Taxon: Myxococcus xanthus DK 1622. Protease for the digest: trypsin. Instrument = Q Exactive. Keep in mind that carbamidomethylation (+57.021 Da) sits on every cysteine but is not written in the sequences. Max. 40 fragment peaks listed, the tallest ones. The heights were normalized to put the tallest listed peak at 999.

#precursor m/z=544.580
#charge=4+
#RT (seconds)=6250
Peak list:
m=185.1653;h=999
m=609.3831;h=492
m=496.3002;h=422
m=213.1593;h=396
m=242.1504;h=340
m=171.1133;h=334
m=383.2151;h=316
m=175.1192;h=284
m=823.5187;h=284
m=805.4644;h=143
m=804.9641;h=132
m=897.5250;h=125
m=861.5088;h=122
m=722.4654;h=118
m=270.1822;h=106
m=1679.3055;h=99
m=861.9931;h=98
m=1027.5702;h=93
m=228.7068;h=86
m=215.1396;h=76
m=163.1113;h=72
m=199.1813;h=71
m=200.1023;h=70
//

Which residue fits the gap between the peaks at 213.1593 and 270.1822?
The gap amounts to 57.0229; the matching residue is glycine (G) at residue mass 57.0215.

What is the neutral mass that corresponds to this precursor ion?
Result 2174.291 Da; calc: (m/z − 1.00728) × 4.

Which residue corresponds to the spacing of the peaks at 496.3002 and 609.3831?
Difference 113.0829, in line with leucine or isoleucine (L/I) (residue mass 113.0841).

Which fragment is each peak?
mz,ion
175.1192,y(1)
383.2151,y(3)
496.3002,y(4)
609.3831,y(5)
722.4654,y(6)
823.5187,y(7)
804.9641,y(15)²⁺
861.5088,y(16)²⁺
213.1593,b(2)
270.1822,b(3)
185.1653,a(2)
171.1133,int(LG)
215.1396,int(LT)
242.1504,int(GIA)
805.4644,y(15)²⁺ 13C

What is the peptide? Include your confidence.
VLGIALSGGRDSLLTLLIAHR - confident

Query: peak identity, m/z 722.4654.
The ion y(6) gives the peak at m/z 722.4654; it corresponds to the last 6 residues (LLIAHR), charge 1+.

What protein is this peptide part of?
Glutamine-dependent NAD(+) synthetase (nadE, Q1CXA5), residues 350 to 370.